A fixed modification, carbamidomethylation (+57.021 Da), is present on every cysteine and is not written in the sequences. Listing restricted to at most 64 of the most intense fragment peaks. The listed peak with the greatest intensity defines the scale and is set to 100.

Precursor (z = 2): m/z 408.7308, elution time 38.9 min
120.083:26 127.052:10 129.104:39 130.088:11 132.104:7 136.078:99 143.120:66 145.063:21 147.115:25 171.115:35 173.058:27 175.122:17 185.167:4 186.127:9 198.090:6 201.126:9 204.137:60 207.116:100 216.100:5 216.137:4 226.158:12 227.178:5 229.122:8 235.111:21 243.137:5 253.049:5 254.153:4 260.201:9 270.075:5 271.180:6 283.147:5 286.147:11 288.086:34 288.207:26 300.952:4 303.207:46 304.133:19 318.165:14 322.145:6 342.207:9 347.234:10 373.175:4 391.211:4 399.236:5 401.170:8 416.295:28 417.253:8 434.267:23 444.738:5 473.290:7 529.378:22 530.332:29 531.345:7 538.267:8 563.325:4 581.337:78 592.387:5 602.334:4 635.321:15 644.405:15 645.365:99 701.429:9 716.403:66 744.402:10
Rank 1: DGDLLVGK, possible / DGDILVGK, possible
Labelled peaks (first sequence): {"204.137": "y2", "303.207": "y3", "129.104": "y1-H2O", "288.086": "b3", "416.295": "y4", "173.058": "b2", "147.115": "y1", "529.378": "y5", "145.063": "a2", "644.405": "y6", "130.088": "y1-NH3", "186.127": "y2-H2O", "701.429": "y7", "342.207": "int DLL", "401.170": "b4", "270.075": "b3-H2O", "373.175": "a4"}

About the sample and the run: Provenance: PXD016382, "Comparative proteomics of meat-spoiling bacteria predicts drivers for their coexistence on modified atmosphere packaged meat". The sample: material: bacterial cells; medium: meat simulation medium; time: exponential growth phase. The peptides come from proteins digested with trypsin. The fragmentation method was HCD, and the measurements were made on Q Exactive HF-X.